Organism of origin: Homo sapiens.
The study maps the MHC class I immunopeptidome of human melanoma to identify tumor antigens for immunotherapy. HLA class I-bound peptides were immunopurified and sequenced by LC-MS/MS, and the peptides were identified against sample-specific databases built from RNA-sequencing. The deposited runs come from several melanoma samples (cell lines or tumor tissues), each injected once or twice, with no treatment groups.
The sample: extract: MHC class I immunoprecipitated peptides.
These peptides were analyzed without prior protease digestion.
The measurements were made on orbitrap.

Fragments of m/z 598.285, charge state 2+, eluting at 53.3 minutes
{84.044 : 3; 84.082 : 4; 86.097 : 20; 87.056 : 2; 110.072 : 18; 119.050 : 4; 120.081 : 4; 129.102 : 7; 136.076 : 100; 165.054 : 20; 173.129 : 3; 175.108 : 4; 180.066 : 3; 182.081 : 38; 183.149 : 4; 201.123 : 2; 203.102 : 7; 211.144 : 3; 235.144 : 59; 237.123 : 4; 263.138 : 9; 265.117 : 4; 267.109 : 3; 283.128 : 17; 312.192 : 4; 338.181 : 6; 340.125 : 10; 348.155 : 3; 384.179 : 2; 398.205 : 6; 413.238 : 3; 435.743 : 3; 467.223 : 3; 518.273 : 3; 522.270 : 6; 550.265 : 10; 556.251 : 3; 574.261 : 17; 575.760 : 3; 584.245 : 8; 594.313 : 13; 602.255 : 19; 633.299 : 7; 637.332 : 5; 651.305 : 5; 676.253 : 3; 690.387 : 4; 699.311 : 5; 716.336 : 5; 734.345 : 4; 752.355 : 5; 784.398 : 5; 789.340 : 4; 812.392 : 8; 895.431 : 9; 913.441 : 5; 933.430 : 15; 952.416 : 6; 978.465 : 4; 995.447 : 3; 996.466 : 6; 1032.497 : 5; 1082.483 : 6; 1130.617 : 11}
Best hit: YVDSHPITTY, almost certain
Formula: C55H78N12O18 | Share of listed intensity explained: 70% | Backbone bonds with an ion: 7 of 9 | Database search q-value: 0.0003 | Observed mass: 1194.555 Da | Residues the ladder does not order: D3-H5
Peak labels:
{84.044 : 3 unknown; 84.082 : 4 unknown; 86.097 : 20 imm(L/I); 87.056 : 2 unknown; 110.072 : 18 imm(H); 119.050 : 4 unknown; 120.081 : 4 unknown; 129.102 : 7 unknown; 136.076 : 100 imm(Y); 165.054 : 20 unknown; 173.129 : 3 unknown; 175.108 : 4 internal TT-CO; 180.066 : 3 unknown; 182.081 : 38 y1; 183.149 : 4 internal PI-CO; 201.123 : 2 unknown; 203.102 : 7 internal TT; 211.144 : 3 internal PI; 235.144 : 59 a2; 237.123 : 4 unknown; 263.138 : 9 b2; 265.117 : 4 y2-H2O; 267.109 : 3 unknown; 283.128 : 17 y2; 312.192 : 4 internal PIT; 338.181 : 6 unknown; 340.125 : 10 internal DSH; 348.155 : 3 unknown; 384.179 : 2 y3; 398.205 : 6 unknown; 413.238 : 3 internal PITT; 435.743 : 3 unknown; 467.223 : 3 y8(2+); 518.273 : 3 unknown; 522.270 : 6 unknown; 550.265 : 10 unknown; 556.251 : 3 unknown; 574.261 : 17 a5; 575.760 : 3 unknown; 584.245 : 8 b5-H2O; 594.313 : 13 y5; 602.255 : 19 b5; 633.299 : 7 unknown; 637.332 : 5 unknown; 651.305 : 5 unknown; 676.253 : 3 unknown; 690.387 : 4 unknown; 699.311 : 5 b6; 716.336 : 5 unknown; 734.345 : 4 unknown; 752.355 : 5 unknown; 784.398 : 5 a7; 789.340 : 4 unknown; 812.392 : 8 b7; 895.431 : 9 b8-H2O; 913.441 : 5 b8; 933.430 : 15 y8; 952.416 : 6 unknown; 978.465 : 4 unknown; 995.447 : 3 unknown; 996.466 : 6 unknown; 1032.497 : 5 y9; 1082.483 : 6 unknown; 1130.617 : 11 unknown}